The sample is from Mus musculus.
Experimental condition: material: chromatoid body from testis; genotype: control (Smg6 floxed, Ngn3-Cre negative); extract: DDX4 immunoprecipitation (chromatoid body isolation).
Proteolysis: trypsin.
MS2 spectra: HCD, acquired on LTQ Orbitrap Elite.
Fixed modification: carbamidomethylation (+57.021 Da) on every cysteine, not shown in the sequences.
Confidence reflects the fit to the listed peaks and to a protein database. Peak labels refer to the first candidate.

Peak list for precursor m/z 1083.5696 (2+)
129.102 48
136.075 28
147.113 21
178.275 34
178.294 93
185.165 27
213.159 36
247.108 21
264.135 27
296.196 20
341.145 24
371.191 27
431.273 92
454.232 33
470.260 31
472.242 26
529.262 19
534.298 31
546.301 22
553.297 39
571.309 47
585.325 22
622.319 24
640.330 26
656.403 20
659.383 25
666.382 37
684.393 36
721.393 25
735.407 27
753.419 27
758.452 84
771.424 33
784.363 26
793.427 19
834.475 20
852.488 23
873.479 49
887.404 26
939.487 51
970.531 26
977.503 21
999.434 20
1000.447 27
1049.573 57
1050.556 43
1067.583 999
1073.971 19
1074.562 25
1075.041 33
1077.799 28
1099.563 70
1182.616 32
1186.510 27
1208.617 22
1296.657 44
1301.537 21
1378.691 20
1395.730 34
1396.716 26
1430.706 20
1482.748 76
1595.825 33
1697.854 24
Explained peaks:
mz,ion
147.113,y1+ +K
431.273,y3+ +RQ
546.301,y4+ +D
659.383,y5+ +L
758.452,y6+ +V
873.479,y7+ +D
970.531,y8+ +P
1067.583,y9+ +P
1182.616,y10+ +D
1296.657,y11+ +N
1395.730,y12+ +V
1482.748,y13+ +S
1595.825,y14+ +L
977.503,y18++
213.159,b2+ +VL
470.260,b5+ +AGE
571.309,b6+ +T
684.393,b7+ +L
771.424,b8+ +S
1099.563,b11+ +VND
129.102,y1-H2O+
1049.573,y9-H2O+
1050.556,y9-NH3+
1378.691,y12-NH3+
553.297,b6-H2O+
666.382,b7-H2O+
753.419,b8-H2O+
852.488,b9-H2O+
185.165,a2+
656.403,a7+
1074.562,p-H2O++
371.191,int(LAGE)
Best match: VLAGETLSVNDPPDVLDRQK, probability 99%
Mods: none
Mass error: -3.8 ppm
Matched intensity: 71%
Backbone bonds with an ion: 15 of 19
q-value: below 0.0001
Organism: Mus musculus